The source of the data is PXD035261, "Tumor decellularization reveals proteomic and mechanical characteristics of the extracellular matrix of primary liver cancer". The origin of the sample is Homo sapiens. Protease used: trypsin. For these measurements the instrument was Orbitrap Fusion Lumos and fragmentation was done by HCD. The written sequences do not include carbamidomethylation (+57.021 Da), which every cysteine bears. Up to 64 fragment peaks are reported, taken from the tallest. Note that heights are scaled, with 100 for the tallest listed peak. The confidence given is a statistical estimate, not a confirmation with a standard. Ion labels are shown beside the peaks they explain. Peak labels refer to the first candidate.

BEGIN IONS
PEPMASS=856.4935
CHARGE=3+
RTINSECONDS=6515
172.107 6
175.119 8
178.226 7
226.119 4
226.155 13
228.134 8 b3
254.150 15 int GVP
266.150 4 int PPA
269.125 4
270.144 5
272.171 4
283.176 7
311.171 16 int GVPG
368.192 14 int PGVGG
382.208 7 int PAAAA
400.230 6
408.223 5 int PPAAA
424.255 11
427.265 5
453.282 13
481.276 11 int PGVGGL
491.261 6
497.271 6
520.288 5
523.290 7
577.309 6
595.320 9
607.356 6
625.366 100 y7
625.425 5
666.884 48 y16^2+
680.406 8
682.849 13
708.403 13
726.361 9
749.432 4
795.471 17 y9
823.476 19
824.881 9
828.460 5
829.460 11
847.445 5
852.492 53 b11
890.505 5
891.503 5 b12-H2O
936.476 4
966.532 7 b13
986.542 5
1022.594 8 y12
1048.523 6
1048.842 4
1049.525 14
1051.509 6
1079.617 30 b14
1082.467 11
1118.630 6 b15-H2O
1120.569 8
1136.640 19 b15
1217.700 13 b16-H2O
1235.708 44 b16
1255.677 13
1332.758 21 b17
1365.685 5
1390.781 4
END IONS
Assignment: VGAAGLGGLGVGGLGVPGVGGLGGIPPAAAAK, good
Modified residues: none | Chemical formula: C115H195N33O33 | Theoretical neutral mass: 2566.4595 Da | Precursor error: -0.3 ppm | Bonds covered: 10 of 31 | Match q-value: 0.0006 | Protein match: Elastin (ELN, P15502) | Taxon: Homo sapiens | Precursor neutral mass: 2566.459 Da | Peptide ends: one end was not made by the enzyme | Order taken from the database: V1-A3, A4-V11, G18-G20, G21-G23, G24-I25, P26-K32